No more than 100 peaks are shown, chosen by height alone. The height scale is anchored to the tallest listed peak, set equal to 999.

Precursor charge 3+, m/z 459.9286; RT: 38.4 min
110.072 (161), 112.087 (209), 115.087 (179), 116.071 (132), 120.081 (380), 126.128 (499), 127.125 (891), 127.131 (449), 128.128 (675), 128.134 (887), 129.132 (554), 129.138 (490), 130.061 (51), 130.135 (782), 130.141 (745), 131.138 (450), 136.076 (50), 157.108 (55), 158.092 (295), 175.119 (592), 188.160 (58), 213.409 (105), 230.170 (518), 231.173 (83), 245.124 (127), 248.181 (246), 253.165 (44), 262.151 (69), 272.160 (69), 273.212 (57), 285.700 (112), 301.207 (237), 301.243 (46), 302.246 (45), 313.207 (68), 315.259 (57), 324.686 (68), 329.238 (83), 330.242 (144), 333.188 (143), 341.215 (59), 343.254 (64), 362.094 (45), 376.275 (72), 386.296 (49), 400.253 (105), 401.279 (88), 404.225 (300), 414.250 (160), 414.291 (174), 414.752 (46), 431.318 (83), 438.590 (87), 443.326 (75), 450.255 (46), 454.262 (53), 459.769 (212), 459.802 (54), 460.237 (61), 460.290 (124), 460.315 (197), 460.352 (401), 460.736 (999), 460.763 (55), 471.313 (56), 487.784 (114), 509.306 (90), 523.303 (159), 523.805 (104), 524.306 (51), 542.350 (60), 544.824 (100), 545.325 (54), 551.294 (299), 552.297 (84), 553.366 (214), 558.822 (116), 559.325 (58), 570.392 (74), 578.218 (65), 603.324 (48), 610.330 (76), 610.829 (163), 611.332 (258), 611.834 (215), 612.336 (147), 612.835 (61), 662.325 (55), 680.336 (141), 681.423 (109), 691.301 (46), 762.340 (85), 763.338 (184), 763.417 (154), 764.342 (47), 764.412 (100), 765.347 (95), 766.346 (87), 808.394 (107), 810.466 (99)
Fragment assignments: 175.119 y1 +R, 262.151 y2 +S, 333.188 y3 +A, 404.225 y4 +A, 551.294 y5 +F, 680.336 y6 +E, 808.394 y7 +Q, 301.207 b1 +(tmt)-A, 414.291 b2 +L, 570.392 b3 +R, 285.700 b3(2+), 414.250 b5(2+) +QE, 487.784 b6(2+) +F, 523.303 b7(2+) +A, 558.822 b8(2+) +A, 157.108 y1-18, 158.092 y1-17, 245.124 y2-17, 662.325 y6-18, 553.366 b3-17, 681.423 b4-17, 341.215 b4-17(2+), 810.466 b5-17, 273.212 a1, 386.296 a2, 112.087 imm(R-17), 120.081 imm(F), 230.170 intact tag, 126.128 reporter, 127.125 reporter, 127.131 reporter, 128.128 reporter, 128.134 reporter, 129.132 reporter, 129.138 reporter, 130.135 reporter, 130.141 reporter, 131.138 reporter, 231.173 intact tag isotope, 414.752 b5(2+) isotope, 523.805 b7(2+) isotope, 524.306 b7(2+) 2nd isotope, 552.297 y5 isotope, 559.325 b8(2+) isotope
Interpretation: (tmt)-ALRQEFAASR
Estimated probability: 99%
Mods: a TMT 6/10/11-plex tag on the N-terminus
Calculated mass: 1376.7727 Da
Mass error: -6.4 ppm
Share of listed intensity explained: 64%
Organism: Equus caballus
Measured neutral mass: 1376.764 Da
Stretches of unproven order: none

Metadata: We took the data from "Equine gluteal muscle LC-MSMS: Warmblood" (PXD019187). Sampled organism(s): Equus caballus. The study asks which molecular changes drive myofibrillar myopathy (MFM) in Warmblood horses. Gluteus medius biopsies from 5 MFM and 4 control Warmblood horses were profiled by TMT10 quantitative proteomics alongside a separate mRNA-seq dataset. Experimental condition: strain: Warmblood; material: gluteus medius muscle; mixed groups: myofibrillar myopathy and control horses in one TMT10 set; extract: RIPA buffer protein extract, tryptic peptides. Protease for the digest: trypsin. The mass spectrometer used for acquisition was Q Exactive HF.